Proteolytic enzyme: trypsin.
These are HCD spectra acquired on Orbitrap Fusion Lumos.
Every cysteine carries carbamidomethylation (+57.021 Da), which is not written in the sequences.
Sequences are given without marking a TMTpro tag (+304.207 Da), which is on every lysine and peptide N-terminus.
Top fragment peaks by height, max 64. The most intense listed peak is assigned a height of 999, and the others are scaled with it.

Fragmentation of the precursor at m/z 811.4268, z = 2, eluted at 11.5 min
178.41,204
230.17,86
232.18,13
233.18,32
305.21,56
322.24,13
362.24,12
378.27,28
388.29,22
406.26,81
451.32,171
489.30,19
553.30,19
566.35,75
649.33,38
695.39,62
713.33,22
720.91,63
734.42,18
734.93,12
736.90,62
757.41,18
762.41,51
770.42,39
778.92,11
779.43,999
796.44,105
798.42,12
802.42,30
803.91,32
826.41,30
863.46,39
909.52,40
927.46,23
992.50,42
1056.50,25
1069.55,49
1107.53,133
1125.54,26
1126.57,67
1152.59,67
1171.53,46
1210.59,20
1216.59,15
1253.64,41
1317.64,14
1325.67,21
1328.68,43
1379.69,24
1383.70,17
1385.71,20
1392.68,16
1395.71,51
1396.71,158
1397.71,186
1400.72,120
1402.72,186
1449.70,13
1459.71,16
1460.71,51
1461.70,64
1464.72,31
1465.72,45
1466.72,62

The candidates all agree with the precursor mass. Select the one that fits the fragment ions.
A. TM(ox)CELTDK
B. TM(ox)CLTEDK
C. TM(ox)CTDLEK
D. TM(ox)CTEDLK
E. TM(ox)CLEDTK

It is B, TM(ox)CLTEDK. The b and y ions that match come to 10 for A, 14 for B, 8 for C, 8 for D and 10 for E.

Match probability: 0.99
Annotated peaks: y1 +K (451.32) | y2 +D (566.35) | y3 +E (695.39) | y4 +T (796.44) | y5 +L (909.52) | y6 +C (1069.55) | y7 +M(ox) (1216.59) | b1 +T (406.26) | b2 +M(ox) (553.30) | b3 +C (713.33) | b4 +L (826.41) | b5 +T (927.46) | b6 +E (1056.50) | b7 +D (1171.53) | y7-CH4SO (1152.59) | b2-CH4SO (489.30) | b3-CH4SO (649.33) | b4-CH4SO (762.41) | b5-CH4SO (863.46) | b6-CH4SO (992.50) | b7-CH4SO (1107.53) | a1 (378.27) | a4 (798.42) | parent-CH4SO++ (779.43) | parent-H2O++ (802.42) | tag ion (305.21)